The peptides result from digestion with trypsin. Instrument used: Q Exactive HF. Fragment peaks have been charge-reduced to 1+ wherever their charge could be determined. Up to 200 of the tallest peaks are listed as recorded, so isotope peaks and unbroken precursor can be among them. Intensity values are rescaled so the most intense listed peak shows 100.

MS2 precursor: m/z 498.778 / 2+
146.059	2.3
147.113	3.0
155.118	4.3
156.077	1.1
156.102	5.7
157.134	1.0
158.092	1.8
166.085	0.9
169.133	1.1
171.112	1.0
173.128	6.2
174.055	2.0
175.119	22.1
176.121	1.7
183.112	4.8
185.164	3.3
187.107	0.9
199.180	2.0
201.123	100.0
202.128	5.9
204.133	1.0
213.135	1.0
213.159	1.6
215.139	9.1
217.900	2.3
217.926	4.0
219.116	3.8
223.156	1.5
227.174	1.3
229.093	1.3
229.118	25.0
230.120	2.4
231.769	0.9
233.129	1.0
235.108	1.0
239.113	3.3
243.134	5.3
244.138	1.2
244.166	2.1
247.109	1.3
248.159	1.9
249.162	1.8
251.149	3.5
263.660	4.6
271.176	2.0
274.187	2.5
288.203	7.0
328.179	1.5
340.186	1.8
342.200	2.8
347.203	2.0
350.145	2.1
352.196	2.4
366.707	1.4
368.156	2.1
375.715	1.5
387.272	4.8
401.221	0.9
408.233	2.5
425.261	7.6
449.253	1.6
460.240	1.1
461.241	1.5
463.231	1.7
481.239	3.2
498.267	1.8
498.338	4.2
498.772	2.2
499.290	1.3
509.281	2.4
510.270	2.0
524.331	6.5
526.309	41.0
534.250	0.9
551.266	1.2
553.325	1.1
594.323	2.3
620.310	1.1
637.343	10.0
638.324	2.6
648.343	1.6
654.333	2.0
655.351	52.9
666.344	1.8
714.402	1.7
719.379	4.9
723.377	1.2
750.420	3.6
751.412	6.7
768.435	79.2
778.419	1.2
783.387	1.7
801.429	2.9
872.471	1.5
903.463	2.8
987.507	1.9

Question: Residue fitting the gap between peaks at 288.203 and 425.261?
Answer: Observed difference: 137.058. Matching residue: histidine (H). Residue mass: 137.059.

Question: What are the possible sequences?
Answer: DILETHLR, probability 99%

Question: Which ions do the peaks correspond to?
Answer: 175.12 = y(1), 288.20 = y(2), 425.26 = y(3), 526.31 = y(4), 263.66 = y(4)++, 655.35 = y(5), 328.18 = y(5)++, 768.44 = y(6), 229.12 = b(2), 342.20 = b(3), 158.09 = y(1)-NH3, 271.18 = y(2)-NH3, 408.23 = y(3)-NH3, 509.28 = y(4)-NH3, 637.34 = y(5)-H2O, 638.32 = y(5)-NH3, 750.42 = y(6)-H2O, 751.41 = y(6)-NH3, 375.72 = y(6)-H2O++, 201.12 = a(2), 199.18 = internal-IL-CO, 215.14 = internal-LE-CO, 223.16 = internal-HL-CO, 227.17 = internal-IL, 239.11 = internal-TH, 243.13 = internal-LE, 251.15 = internal-HL, 350.15 = internal-ETH-H2O, 352.20 = internal-THL, 368.16 = internal-ETH, 481.24 = internal-LETH, 176.12 = y(1) isotope, 202.13 = a(2) isotope, 230.12 = b(2) isotope, 244.14 = internal-LE isotope

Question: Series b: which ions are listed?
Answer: b2 and b3.